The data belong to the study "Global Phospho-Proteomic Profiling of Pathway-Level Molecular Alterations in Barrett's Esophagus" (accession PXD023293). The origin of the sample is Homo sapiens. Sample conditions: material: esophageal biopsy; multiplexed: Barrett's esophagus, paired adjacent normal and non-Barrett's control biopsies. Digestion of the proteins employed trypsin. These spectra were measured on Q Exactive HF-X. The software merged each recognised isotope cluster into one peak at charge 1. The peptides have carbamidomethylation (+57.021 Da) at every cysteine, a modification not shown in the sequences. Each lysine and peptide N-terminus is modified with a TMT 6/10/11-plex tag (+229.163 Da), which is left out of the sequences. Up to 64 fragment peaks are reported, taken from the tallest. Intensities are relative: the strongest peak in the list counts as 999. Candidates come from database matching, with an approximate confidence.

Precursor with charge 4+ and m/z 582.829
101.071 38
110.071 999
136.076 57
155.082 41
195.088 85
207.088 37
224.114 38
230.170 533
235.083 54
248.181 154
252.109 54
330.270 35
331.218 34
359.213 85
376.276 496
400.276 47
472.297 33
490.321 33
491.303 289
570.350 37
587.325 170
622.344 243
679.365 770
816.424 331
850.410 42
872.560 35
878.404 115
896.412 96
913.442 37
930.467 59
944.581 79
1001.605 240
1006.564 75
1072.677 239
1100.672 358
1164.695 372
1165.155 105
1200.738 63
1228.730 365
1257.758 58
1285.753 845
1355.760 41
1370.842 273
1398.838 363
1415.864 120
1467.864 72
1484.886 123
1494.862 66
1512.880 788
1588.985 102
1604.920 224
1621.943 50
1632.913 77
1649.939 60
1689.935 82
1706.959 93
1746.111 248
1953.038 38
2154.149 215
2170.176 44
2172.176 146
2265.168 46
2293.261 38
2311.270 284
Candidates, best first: {"ELDKGVQGLNHGMDK": "near certain, 99%"}
Chemical formula: C92[13C]12H173N24[15N]3O30S
Theoretical neutral mass: 2327.2876 Da
Intensity explained: 75%
Cleavages seen: 14 of 14
Protein match: Suprabasin (SBSN, Q6UWP8)
Location: 82-96
Observed mass: 2327.287 Da
Order not shown by the fragments: none
Peak identities: 376.276 [y1], 491.303 [y2], 622.344 [y3], 679.365 [y4], 816.424 [y5], 930.467 [y6], 359.213 [b1], 472.297 [b2], 587.325 [b3], 944.581 [b4], 1001.605 [b5], 1100.672 [b6], 1228.730 [b7], 1285.753 [b8], 1398.838 [b9], 1512.880 [b10], 1649.939 [b11], 1706.959 [b12], 1953.038 [b14], 913.442 [y6-NH3], 1494.862 [b10-H2O], 1632.913 [b11-NH3], 1689.935 [b12-NH3], 331.218 [a1], 1072.677 [a6], 1200.738 [a7], 1257.758 [a8], 1370.842 [a9], 1484.886 [a10], 1621.943 [a11], 195.088 [int. HG], 224.114 [int. NH-CO], 252.109 [int. NH], 101.071 [imm Q], 110.071 [imm H], 230.170 [cleaved tag]